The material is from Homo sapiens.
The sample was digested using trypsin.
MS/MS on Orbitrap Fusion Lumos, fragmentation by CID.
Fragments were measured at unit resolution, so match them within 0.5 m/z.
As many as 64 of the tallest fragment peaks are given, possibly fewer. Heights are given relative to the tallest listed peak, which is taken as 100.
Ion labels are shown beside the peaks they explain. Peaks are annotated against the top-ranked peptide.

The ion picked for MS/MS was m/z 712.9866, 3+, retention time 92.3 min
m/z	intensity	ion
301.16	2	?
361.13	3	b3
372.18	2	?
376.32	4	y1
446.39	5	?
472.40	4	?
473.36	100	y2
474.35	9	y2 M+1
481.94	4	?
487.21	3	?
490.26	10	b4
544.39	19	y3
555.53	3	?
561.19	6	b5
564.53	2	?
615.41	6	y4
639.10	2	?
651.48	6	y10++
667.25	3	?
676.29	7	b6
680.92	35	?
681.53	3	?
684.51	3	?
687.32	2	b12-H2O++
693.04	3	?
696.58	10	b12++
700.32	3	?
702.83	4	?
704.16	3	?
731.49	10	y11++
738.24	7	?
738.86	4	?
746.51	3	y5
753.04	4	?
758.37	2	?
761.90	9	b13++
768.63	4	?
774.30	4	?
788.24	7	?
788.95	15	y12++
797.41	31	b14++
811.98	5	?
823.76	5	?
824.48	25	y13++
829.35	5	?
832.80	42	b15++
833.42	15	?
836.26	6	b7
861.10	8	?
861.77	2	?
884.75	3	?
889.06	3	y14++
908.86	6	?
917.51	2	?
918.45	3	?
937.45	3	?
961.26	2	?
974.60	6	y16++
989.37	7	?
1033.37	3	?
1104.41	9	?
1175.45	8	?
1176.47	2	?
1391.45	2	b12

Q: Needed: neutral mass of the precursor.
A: 2135.938 Da, where the mass equals 3 times (m/z − 1.00728).

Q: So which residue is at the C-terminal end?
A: That is lysine (K).

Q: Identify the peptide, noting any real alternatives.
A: [Acetyl]-M[Oxidation]NGEADC[Carbamidomethyl]PTDLEMAAPK[TMT6plex]
P(correct): 0.99

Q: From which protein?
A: Nucleolar transcription factor 1 (UBTF, P17480), residues 1 to 17.

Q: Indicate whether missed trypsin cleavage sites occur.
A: There are none.

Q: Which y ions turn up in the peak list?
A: y1, y2, y3, y4, y5, y10, y11, y12, y13, y14 and y16.